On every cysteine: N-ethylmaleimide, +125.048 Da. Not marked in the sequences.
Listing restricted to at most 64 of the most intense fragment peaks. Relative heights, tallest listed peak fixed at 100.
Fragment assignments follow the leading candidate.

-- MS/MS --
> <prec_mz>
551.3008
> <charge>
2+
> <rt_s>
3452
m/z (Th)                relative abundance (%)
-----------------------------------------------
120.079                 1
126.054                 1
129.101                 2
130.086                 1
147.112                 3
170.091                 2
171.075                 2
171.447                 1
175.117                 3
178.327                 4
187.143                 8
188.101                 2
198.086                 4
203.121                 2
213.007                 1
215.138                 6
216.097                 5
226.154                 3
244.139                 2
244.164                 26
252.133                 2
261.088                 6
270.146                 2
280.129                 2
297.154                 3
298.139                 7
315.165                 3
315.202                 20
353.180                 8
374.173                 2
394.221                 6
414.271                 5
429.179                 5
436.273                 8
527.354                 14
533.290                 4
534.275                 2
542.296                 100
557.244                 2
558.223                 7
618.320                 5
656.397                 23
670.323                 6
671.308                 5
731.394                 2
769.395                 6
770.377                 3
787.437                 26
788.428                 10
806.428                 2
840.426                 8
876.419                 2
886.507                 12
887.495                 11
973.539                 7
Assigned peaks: 129.101 y(1)-H2O; 130.086 y(1)-NH3; 147.112 y(1); 188.101 a(2); 198.086 b(2)-H2O; 216.097 b(2); 226.154 y(2)-H2O; 244.164 y(2); 261.088 internal-ME; 297.154 b(3)-H2O; 298.139 b(3)-NH3; 315.165 b(3); 315.202 y(3); 374.173 internal-MEL; 394.221 y(7)++; 414.271 y(4); 429.179 b(4)-NH3; 527.354 y(5); 542.296 precursor-H2O++; 557.244 b(5)-H2O; 558.223 b(5)-NH3; 656.397 y(6); 670.323 b(6)-H2O; 671.308 b(6)-NH3; 769.395 b(7)-H2O; 770.377 b(7)-NH3; 787.437 y(7); 840.426 b(8)-H2O; 886.507 y(8); 973.539 y(9)
Proposed peptide: QSVMELVAPK
Posterior probability: 99%
Modified residues: none
Formula: C48H84N12O15S
Monoisotopic mass: 1100.5900 Da
Bond coverage: 9 of 9
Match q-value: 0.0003
Observed mass: 1100.587 Da

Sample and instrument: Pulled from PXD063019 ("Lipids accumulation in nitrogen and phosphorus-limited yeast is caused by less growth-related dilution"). Organisms in this study: Yarrowia lipolytica and Rhodotorula toruloides. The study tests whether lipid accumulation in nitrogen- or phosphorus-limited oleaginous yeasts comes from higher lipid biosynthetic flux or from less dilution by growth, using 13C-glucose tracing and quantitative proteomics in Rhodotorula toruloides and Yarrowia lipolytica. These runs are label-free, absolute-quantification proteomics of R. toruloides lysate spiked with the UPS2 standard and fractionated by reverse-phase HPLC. Conditions of this sample: strain: IFO0880; material: cells; method: label-free data-dependent acquisition, Orbitrap Fusion Lumos. For digestion, trypsin was used. Frag. method: HCD.